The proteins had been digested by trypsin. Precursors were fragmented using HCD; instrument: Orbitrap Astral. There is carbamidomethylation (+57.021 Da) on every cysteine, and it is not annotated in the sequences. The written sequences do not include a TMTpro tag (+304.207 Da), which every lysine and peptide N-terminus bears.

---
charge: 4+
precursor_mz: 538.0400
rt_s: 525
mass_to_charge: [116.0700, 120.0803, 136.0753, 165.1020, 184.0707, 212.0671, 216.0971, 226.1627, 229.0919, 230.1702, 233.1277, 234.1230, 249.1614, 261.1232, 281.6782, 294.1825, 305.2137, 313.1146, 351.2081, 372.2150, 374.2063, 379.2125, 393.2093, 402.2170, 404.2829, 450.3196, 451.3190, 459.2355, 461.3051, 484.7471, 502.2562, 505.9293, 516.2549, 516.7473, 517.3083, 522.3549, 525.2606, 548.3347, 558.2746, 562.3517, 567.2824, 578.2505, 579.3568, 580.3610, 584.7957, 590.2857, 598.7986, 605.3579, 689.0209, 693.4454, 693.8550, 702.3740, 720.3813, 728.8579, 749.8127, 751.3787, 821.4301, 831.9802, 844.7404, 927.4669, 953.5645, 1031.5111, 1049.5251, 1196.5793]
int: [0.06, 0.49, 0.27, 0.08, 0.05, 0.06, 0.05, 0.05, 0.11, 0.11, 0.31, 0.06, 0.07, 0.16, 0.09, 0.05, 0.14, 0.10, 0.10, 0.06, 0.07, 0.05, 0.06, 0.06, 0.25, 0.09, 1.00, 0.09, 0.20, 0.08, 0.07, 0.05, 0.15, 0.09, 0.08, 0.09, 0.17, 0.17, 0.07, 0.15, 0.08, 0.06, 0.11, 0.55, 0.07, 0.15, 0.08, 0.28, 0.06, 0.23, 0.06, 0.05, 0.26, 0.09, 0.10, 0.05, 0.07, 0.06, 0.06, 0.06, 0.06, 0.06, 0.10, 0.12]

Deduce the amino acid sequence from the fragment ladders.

The precursor m/z of 538.0400 at charge 4+ translates to a neutral mass of 2148.131 Da.

Start at 19.018 (water plus a proton) and follow the y series from the C-terminus:
y1 451.3190: +432.3012 = K(+304.21)
y2 580.3610: +129.0420 = E
y3 693.4454: +113.0844 = L/I
y5 953.5645: +260.1191 = maybe L/I + M(+15.99), or P + Y; order not shown
Beyond the last y ion, up to the whole peptide (MH+): 1195.57 = a gap that this step does not resolve

The b series goes from the N-terminus, and its starting value is a proton (1.007):
b1 404.2829: +403.2756 = V with the terminal +304.21
b2 461.3051: +57.0222 = G
b3 548.3347: +87.0296 = S
b4 605.3579: +57.0232 = G
b5 720.3813: +115.0234 = D
b6 821.4301: +101.0488 = T
b8 1049.5251: +228.0950 = maybe D + L/I, or E + V, or M + P, or N + N; order not shown
b9 1196.5793: +147.0542 = F

Putting the steps together: VGSGDT{228.0950}F{260.1191}LEK. This is not a full sequence. Each L may be isoleucine.

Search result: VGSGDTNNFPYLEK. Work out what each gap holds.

NN accounts for the 228.0950 gap (calc. 228.086).
PY accounts for the 260.1191 gap (calc. 260.116).
Calculated mass 2148.135 Da; observed 2148.131 Da.

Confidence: almost certain, 99%
Ion assignments: 120.0803 (imm F), 136.0753 (imm Y), 216.0971 (TN internal), 226.1627 (y1++), 229.0919 (NN internal), 233.1277 (PY-CO internal), 261.1232 (PY internal), 281.6782 (y2-H2O++), 305.2137 (intact tag), 374.2063 (PYL internal), 404.2829 (b1), 451.3190 (y1), 461.3051 (b2), 548.3347 (b3), 562.3517 (y2-H2O), 580.3610 (y2), 605.3579 (b4), 693.4454 (y3), 702.3740 (b5-H2O), 720.3813 (b5), 821.4301 (b6), 953.5645 (y5), 1031.5111 (b8-H2O), 1049.5251 (b8), 1196.5793 (b9)